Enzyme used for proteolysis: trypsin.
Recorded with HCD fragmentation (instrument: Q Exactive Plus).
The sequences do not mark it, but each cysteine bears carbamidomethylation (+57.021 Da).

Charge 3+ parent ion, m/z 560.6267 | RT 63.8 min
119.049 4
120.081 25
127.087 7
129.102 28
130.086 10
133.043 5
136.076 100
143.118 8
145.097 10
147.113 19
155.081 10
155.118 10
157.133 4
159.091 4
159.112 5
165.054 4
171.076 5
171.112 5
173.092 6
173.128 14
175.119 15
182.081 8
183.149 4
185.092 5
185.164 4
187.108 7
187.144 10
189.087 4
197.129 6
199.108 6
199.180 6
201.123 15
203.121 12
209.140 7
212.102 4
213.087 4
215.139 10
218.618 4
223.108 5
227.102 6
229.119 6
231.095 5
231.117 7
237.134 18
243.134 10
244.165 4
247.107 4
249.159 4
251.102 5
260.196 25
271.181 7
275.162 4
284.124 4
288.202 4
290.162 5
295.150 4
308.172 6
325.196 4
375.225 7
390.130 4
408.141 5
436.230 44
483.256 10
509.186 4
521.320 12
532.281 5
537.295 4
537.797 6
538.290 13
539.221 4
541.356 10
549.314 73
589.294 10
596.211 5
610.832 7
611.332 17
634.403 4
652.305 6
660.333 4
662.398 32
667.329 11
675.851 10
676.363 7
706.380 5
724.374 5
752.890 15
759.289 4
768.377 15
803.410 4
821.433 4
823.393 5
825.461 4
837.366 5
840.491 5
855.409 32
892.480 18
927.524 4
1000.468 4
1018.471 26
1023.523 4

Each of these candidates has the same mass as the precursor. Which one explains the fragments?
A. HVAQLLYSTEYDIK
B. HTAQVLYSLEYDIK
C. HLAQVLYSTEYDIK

HVAQLLYSTEYDIK (A). The b and y ions that match come to 16 for A, 5 for B and 12 for C.

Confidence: near certain, 99%
Ions assigned:
y1-H2O: 129.102
y1-NH3: 130.086
imm(Y): 136.076
int. VA-CO: 143.118
y1: 147.113
int. ST-H2O: 171.076
int. VA: 171.112
int. ST: 189.087
int. DI-CO: 201.123
a2: 209.140
int. TE-H2O: 213.087
b4++: 218.618
int. YS-CO: 223.108
int. DI: 229.119
int. TE: 231.095
b2: 237.134
int. YS: 251.102
y2: 260.196
b5++: 275.162
b3-H2O: 290.162
b3: 308.172
y3: 375.225
int. EYD-H2O: 390.130
int. EYD: 408.141
b4: 436.230
int. TEYD: 509.186
a5: 521.320
y4: 538.290
b5: 549.314
a6: 634.403
b6: 662.398
y5: 667.329
y6: 768.377
b7: 825.461
y7: 855.409
y8-H2O: 1000.468
y8: 1018.471